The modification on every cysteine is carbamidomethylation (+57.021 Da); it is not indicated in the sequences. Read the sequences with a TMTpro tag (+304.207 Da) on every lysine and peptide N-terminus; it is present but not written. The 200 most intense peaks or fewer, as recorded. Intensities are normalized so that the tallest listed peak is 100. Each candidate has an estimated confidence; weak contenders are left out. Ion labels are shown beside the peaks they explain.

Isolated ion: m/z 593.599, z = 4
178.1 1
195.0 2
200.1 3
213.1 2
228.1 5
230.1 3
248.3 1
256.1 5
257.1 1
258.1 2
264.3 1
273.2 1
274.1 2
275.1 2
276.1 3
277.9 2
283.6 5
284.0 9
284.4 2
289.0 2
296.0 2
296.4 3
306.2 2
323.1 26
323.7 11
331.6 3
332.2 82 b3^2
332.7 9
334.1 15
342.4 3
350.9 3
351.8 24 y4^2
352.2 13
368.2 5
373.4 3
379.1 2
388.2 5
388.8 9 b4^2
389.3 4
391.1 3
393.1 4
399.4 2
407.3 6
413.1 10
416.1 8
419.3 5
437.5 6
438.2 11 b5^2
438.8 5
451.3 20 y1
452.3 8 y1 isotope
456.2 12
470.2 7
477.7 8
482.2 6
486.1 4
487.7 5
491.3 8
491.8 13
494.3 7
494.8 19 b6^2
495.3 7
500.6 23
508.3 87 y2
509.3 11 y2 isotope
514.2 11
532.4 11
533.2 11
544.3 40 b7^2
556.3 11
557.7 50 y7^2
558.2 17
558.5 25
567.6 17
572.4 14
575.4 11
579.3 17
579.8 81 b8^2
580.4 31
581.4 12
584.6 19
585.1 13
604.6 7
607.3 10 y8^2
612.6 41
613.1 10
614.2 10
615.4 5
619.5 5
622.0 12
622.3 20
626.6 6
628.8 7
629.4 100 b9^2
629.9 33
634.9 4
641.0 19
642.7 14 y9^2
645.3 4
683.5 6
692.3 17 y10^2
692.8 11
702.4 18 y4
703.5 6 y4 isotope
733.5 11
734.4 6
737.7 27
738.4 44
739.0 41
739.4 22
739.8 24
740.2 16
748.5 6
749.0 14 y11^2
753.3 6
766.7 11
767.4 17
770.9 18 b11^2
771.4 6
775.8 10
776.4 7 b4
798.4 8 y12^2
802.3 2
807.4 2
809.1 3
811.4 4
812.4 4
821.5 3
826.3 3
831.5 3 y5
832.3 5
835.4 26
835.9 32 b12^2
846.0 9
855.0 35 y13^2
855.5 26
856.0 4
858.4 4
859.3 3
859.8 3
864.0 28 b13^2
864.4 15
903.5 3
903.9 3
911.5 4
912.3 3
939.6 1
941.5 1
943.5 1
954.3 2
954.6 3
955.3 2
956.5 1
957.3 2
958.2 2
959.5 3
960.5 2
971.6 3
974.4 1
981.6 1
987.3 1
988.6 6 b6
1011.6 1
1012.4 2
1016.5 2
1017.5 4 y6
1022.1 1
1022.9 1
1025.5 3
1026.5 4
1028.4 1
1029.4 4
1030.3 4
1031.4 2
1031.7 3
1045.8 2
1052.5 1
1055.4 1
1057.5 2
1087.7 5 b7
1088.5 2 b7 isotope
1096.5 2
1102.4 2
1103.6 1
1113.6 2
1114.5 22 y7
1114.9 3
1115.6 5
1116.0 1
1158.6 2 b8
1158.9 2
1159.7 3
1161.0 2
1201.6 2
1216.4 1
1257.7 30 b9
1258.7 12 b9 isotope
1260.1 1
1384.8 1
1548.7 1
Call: RSDIVIVAVPWEGHGK
Chance of being right: 0.99
Close rivals: none
Chemical formula: C96[13C]14H177N25[15N]4O28; Monoisotopic mass: 2370.3669 Da; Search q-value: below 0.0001; Organism: Streptomyces formicae; Measured neutral mass: 2370.367 Da

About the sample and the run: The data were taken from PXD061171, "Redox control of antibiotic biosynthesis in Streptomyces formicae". Species sampled: Streptomyces formicae. Experimental condition: material: whole-cell biomass; medium: SFM agar; time: 5 days growth. Enzymatic digestion was performed using trypsin. MS2 spectra: CID, acquired on Orbitrap Eclipse. The fragment scans are low resolution (about ±0.5 m/z).